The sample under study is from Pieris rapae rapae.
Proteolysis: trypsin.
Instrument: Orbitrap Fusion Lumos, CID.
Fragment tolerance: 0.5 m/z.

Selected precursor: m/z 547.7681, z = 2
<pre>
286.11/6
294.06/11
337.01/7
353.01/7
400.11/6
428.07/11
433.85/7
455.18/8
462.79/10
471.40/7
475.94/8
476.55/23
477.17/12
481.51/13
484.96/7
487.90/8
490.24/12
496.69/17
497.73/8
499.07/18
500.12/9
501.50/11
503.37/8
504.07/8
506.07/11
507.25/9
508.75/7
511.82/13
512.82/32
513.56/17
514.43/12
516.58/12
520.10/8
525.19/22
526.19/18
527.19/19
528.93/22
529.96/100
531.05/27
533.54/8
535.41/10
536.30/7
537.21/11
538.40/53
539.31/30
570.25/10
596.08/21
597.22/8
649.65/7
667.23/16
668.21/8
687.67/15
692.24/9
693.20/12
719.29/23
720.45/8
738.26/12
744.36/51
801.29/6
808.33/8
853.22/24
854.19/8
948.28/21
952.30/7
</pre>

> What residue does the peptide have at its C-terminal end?
The residue is lysine (K).

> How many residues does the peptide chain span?
Residues: 11.

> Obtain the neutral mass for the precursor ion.
The calculation (m/z − 1.00728) × 2 returns 1093.522 Da.

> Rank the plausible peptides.
AAVDAAAC(+57.02)AFK
Confidence: almost certain
Not ruled out: none found

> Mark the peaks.
538.40 (precursor-H2O++), 853.22 (y8), 525.19 (y4), 596.08 (y5), 948.28 (b10), 499.07 (b6), 667.23 (y6), 738.26 (y7), 428.07 (b5), 294.06 (y2), 570.25 (b7), 597.22 (y5 13C), 668.21 (y6 13C), 854.19 (y8 13C), 952.30 (y9), 801.29 (b9), 400.11 (a5)

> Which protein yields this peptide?
C2 domain-containing protein (PIBRA_LOCUS10029, A0A9P0XD33, Pieris brassicae), residues 68 to 78; it is shared, with other genes numbering 1.

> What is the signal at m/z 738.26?
Ion y7 is the peak at m/z 738.26: the last 7 residues (AAACAFK), charge 1+.

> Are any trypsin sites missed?
The peptide contains none.

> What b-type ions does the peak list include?
b5, b6, b7, b9 and b10.